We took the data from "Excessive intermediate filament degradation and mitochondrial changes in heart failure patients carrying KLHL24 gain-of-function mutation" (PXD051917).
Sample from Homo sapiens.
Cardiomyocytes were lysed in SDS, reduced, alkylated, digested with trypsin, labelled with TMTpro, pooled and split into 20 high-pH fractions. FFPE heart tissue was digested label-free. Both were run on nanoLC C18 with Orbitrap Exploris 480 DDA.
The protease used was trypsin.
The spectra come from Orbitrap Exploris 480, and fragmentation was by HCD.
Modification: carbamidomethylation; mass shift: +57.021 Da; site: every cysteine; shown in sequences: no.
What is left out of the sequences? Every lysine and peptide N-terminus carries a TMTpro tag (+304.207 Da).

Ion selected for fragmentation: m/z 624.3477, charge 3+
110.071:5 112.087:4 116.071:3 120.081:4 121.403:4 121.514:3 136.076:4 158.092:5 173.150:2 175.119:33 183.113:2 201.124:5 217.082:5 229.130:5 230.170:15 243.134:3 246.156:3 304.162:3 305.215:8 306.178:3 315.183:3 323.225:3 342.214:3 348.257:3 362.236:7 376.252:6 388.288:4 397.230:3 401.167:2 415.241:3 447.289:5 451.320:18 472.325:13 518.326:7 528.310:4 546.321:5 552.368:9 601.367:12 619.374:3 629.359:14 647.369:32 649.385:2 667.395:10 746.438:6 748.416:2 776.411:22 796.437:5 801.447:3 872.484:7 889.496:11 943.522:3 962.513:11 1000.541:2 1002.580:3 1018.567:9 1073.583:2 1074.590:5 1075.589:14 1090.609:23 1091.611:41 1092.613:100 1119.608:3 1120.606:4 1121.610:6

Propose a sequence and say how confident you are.
GPSTVTDLEDTK (0.99)

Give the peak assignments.
305.215 tag ion; 362.236 b1; 451.320 y1; 518.326 a3; 528.310 b3-H2O; 546.321 b3; 552.368 y2; 619.374 a4; 629.359 b4-H2O; 647.369 b4; 649.385 y3-H2O; 667.395 y3; 746.438 b5; 796.437 y4; 962.513 b7; 1075.589 b8
Likely also present: AAAEELLAR (2+, m/z 624.37): 175.119 y1; 246.156 y2; 447.289 b2; 472.325 y4; 601.367 y5; 776.411 b5; 801.447 y7; 872.484 y8; 889.496 b6; 1002.580 b7